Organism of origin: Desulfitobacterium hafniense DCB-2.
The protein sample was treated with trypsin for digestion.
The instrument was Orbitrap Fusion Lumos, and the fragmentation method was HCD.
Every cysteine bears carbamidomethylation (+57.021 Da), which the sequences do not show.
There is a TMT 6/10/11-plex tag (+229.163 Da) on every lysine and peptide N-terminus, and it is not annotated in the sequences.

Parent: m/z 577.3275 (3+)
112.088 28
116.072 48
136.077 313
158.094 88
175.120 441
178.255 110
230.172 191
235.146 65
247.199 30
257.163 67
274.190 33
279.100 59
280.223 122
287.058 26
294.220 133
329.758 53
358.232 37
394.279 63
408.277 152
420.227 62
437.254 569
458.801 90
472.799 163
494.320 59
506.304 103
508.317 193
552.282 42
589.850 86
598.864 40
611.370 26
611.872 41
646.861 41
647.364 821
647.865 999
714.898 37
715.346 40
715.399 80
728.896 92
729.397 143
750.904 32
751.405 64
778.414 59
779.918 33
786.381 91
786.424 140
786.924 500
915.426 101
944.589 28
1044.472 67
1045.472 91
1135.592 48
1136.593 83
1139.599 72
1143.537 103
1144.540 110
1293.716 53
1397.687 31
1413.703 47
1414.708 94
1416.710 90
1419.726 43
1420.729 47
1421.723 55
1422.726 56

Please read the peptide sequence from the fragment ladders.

Precursor (3+) at m/z 577.3275: neutral mass 1728.961 Da.

y ions read from the C-terminal end; the starting point is water plus a proton (19.018):
y1 175.120: +156.102 = R
y2 274.190: +99.070 = V
y3 437.254: +163.064 = Y
y4 552.282: +115.028 = a gap consistent with D
y5 715.346: +163.064 = Y
y6 786.381: +71.035 = A
y7 915.426: +129.045 = E
y8 1044.472: +129.046 = E
y9 1143.537: +99.065 = V
Last y -> MH+ (whole peptide): 586.43 = K(+229.16) with the terminal +229.16

In the b series, reading runs from the N-terminus and begins at a proton (1.007):
b? 944.589: +943.582 = an unread stretch
b? 1293.716: +349.127 = possibly W + Y
What is left from the last b ion to MH+ less water: 418.24 = an unread stretch

Combined: KVEEAY<gap 115.028>YVR. These steps give only the mass of each gap.

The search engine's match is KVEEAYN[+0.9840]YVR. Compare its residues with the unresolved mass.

115.028 Da is N[+0.9840], whose residues add up to 115.027.
Calculated mass 1728.945 Da; observed 1728.961 Da.

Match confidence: high
Marked peaks: 647.865 is b7++ iso1, 647.364 is b7++, 437.254 is y3, 175.120 is y1, 136.077 is imm Y, 508.317 is b5++, 230.172 is whole tag, 472.799 is b4++, 408.277 is b3++, 729.397 is b8++ iso1, 294.220 is b1++, 1144.540 is y9 iso1, 1143.537 is y9, 915.426 is y7, 728.896 is b8++, 786.381 is y6, 158.094 is y1-NH3, 589.850 is b6++, 257.163 is y2-NH3, 1044.472 is y8, 420.227 is y3-NH3, 279.100 is YN[+0.9840] internal, 1293.716 is b7, 552.282 is y4, 715.346 is y5, 274.190 is y2, 944.589 is b4, 112.088 is imm R-NH3